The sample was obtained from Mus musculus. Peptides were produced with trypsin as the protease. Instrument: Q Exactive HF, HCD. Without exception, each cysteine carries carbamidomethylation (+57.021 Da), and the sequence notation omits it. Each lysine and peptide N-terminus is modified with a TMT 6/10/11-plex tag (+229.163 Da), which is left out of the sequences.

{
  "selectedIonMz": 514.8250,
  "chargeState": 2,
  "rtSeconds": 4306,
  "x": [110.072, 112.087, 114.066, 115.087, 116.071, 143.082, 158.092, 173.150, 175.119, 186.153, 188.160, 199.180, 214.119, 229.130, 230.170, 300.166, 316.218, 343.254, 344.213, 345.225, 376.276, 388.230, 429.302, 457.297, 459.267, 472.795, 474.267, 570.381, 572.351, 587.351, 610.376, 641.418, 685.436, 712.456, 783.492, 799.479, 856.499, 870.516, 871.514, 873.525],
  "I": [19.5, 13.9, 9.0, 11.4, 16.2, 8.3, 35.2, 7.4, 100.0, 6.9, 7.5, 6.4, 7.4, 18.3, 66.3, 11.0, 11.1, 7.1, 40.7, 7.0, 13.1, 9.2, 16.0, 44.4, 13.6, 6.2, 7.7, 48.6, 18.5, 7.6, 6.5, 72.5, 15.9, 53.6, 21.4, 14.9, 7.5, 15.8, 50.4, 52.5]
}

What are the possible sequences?
NLLAAAAR (99%)

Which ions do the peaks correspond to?
y1	175.119
y4	388.230
y5	459.267
y6	572.351
y7	685.436
b1	344.213
b2	457.297
b3	570.381
b4	641.418
b5	712.456
b6	783.492
y1-NH3	158.092
y2-NH3	229.130
y3-NH3	300.166
a1	316.218
a2	429.302
internal AA-CO	115.087
internal AA	143.082
internal AAA	214.119
imm(R-NH3)	112.087
cleaved tag	230.170

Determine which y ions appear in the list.
y1, y4, y5, y6 and y7.

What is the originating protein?
Talin-2 (Tln2, Q71LX4), residues 1336 to 1343.

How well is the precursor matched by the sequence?
We calculate m/z 514.8243, so the error is +1.3 ppm.